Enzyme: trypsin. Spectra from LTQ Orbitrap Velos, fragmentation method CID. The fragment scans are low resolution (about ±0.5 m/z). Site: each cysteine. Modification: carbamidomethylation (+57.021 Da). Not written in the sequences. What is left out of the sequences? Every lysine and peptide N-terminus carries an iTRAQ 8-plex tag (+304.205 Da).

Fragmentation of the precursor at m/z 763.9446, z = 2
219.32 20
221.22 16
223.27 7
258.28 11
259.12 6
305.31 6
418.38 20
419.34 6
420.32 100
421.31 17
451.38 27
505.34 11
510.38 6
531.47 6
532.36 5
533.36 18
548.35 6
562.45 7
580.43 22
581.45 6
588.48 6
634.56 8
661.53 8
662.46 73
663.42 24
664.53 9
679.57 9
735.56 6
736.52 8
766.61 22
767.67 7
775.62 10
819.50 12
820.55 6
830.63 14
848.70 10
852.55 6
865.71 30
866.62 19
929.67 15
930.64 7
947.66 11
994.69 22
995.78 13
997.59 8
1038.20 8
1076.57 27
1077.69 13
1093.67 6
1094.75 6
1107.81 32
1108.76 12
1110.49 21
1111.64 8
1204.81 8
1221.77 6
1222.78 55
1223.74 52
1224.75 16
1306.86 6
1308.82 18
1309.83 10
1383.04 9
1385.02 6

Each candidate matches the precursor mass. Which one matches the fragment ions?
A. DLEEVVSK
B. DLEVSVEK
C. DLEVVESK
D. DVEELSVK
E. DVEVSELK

Answer: B
Match counts for b and y ions: 9 for A, 13 for B, 9 for C, 4 for D and 4 for E.

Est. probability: 99%
Ions assigned: 451.38 y1 | 580.43 y2 | 679.57 y3 | 766.61 y4 | 865.71 y5 | 994.69 y6 | 1107.81 y7 | 420.32 b1 | 533.36 b2 | 662.46 b3 | 947.66 b6 | 1076.57 b7 | 562.45 y2-H2O | 661.53 y3-H2O | 830.63 b5-H2O | 929.67 b6-H2O | 505.34 a2 | 634.56 a3 | 421.31 b1 iso1 | 581.45 y2 iso1 | 663.42 b3 iso1 | 767.67 y4 iso1 | 866.62 y5 iso1 | 930.64 b6-H2O iso1 | 995.78 y6 iso1 | 1077.69 b7 iso1 | 1108.76 y7 iso1